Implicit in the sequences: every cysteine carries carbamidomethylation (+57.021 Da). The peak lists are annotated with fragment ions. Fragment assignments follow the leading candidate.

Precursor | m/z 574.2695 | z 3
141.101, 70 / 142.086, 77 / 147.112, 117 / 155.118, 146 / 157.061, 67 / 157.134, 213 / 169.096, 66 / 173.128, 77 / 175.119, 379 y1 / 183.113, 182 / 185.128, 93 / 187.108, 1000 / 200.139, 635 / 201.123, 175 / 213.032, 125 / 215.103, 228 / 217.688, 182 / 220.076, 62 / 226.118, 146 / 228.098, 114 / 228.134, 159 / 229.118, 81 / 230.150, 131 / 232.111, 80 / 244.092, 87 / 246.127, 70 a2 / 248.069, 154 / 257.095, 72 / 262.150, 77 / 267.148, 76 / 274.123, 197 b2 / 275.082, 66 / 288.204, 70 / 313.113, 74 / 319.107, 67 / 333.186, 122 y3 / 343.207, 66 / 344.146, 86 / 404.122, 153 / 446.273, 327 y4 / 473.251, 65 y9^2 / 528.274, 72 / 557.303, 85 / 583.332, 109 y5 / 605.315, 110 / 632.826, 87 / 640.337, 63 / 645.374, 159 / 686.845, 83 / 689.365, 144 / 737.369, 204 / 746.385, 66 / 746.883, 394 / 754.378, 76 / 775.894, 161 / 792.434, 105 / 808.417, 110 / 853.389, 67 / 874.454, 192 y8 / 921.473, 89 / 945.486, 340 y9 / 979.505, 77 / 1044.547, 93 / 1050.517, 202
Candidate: LCNECVAGSFHLSAR 0.99
Calculated mass: 1719.7821 Da; Matched intensity: 19%; Bonds covered: 7 of 14; Protein match: Basement membrane-specific heparan sulfate proteoglycan core protein (HSPG2, A0AAA9TDR0); Position in protein: 903-917; Residues the ladder does not order: L1-C2, N3-V6, G8-F10, S13-A14

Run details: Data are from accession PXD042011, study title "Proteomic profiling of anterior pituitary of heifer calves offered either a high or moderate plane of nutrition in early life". Species of origin: Bos taurus. Experimental condition: material: anterior pituitary; time: 21 weeks of age. The digest was prepared with trypsin. Fragmentation: HCD; instrument: Q Exactive HF.